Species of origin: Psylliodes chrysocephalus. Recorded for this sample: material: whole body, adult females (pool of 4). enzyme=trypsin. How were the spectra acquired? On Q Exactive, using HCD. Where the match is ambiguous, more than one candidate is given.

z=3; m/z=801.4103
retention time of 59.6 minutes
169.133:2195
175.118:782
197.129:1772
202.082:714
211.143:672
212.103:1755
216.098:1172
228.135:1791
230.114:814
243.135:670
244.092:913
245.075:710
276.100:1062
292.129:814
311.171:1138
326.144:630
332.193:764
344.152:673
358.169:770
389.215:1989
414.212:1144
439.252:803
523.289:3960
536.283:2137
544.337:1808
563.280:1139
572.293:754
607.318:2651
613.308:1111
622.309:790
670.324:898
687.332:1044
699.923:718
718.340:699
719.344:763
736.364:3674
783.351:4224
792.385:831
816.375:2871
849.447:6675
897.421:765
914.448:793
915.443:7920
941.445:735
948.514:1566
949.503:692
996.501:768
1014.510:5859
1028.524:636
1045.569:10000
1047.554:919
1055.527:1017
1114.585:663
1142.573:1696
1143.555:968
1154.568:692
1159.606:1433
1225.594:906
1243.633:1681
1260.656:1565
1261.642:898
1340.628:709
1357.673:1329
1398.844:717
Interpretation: KSNLEDQ(+0.98)VVQTNPVLEAFGNAK
P(correct): 90%
Close rivals: KSN(+0.98)LEDQVVQTNPVLEAFGNAK 5%
PTMs: deamidation on Q7 | Theoretical neutral mass: 2401.2125 Da | Error: -1.4 ppm | Matched intensity: 75%
Ions assigned under the best match:
| m/z | ion |
|---|---|
| 169.13 | internal-PV-CO |
| 197.13 | internal-PV |
| 202.08 | internal-SN |
| 212.10 | internal-NP |
| 216.10 | internal-TN |
| 228.14 | internal-NL |
| 230.11 | internal-QT |
| 243.14 | internal-LE |
| 245.08 | internal-ED |
| 311.17 | internal-NPV |
| 332.19 | y3 |
| 389.22 | y4 |
| 523.29 | y10++ |
| 536.28 | y5 |
| 563.28 | b10-NH3++ |
| 607.32 | y6 |
| 613.31 | b11-H2O++ |
| 622.31 | b11++ |
| 670.32 | b12-H2O++ |
| 687.33 | b6 |
| 719.34 | y7-NH3 |
| 736.36 | y7 |
| 816.38 | b7 |
| 849.45 | y8 |
| 897.42 | b8-H2O |
| 915.44 | b8 |
| 948.51 | y9 |
| 996.50 | b9-H2O |
| 1014.51 | b9 |
| 1045.57 | y10 |
| 1142.57 | b10 |
| 1159.61 | y11 |
| 1225.59 | b11-H2O |
| 1243.63 | b11 |
| 1260.66 | y12 |
| 1340.63 | b12-NH3 |
| 1357.67 | b12 |